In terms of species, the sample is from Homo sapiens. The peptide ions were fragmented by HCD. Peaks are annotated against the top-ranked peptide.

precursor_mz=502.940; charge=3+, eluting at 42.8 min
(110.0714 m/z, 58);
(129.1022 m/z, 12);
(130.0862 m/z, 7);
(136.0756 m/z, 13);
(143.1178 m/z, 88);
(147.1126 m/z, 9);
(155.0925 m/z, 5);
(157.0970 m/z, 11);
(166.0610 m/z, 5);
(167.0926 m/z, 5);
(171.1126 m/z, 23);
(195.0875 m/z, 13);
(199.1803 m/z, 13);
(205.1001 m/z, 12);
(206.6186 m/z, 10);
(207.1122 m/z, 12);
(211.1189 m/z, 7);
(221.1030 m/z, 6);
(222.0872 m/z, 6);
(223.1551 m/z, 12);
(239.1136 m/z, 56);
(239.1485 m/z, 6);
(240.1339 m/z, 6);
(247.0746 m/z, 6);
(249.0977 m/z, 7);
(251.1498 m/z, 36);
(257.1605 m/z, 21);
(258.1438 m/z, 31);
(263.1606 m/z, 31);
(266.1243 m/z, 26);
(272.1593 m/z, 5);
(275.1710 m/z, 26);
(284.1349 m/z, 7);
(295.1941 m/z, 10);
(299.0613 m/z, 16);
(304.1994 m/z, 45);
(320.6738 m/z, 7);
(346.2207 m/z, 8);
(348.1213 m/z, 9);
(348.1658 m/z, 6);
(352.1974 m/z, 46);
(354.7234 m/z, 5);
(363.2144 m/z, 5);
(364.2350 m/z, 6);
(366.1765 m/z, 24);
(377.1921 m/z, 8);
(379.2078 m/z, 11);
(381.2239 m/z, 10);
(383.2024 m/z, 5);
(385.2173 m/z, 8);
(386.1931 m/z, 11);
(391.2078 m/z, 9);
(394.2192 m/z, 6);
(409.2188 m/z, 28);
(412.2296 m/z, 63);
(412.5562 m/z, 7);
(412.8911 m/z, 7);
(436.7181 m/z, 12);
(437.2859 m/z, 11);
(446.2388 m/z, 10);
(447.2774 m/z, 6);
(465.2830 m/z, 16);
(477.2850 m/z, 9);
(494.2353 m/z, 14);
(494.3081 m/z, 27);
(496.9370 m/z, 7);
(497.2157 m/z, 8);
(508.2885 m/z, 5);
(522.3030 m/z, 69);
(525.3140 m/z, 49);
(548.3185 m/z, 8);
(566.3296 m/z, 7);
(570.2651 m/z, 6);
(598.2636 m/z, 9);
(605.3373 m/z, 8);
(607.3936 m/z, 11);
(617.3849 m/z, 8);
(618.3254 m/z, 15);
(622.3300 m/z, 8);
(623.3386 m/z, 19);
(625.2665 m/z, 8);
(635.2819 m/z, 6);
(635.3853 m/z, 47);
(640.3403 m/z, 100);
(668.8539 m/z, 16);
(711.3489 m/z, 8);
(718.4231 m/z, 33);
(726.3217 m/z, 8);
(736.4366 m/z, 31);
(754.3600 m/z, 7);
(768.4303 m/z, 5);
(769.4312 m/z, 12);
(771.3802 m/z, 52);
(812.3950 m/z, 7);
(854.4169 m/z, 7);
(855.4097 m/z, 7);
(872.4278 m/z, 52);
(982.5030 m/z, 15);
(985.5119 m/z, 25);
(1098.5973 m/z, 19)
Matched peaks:
H immonium	110.07
y1-H2O	129.10
y1-NH3	130.09
a2	143.12
y1	147.11
b2	171.11
y3(2+)	206.62
int TH-CO	211.12
int TH-H2O	221.10
int HL-CO	223.16
int TH	239.11
int MD	247.07
int HL	251.15
y2-H2O	257.16
y2-NH3	258.14
y4(2+)	263.16
int HQ	266.12
b3	272.16
y2	275.17
y5(2+)	320.67
int TMD	348.12
int LTH	352.20
int HLI	364.24
int DLH	366.18
y6-H2O(2+)	377.19
int LHQ	379.21
a4	381.22
y6(2+)	386.19
b4-H2O	391.21
y3-H2O	394.22
b4	409.22
y3	412.23
y10(3+)	412.56
y10(3+) 13C	412.89
y7(2+)	436.72
y11(3+)	446.24
int LTHL	465.28
int DLHQ	494.24
a5	494.31
p-H2O(3+)	496.94
int MDLH	497.22
y4-NH3	508.29
b5	522.30
y4	525.31
a6	607.39
y10(2+)	618.33
y5-H2O	622.33
b6	635.39
y5	640.34
y11(2+)	668.85
b7-H2O	718.42
b7	736.44
y6-NH3	754.36
y6	771.38
y7-H2O	854.42
y7-NH3	855.41
y7	872.43
b9	982.50
y8	985.51
y9	1098.60
Top hit: GLTHLITMDLHQK
Certainty: 0.50
Other candidates: GLTHIITMDLHQK 0.50
Leucine and isoleucine cannot be told apart here.
Measured neutral mass: 1505.798 Da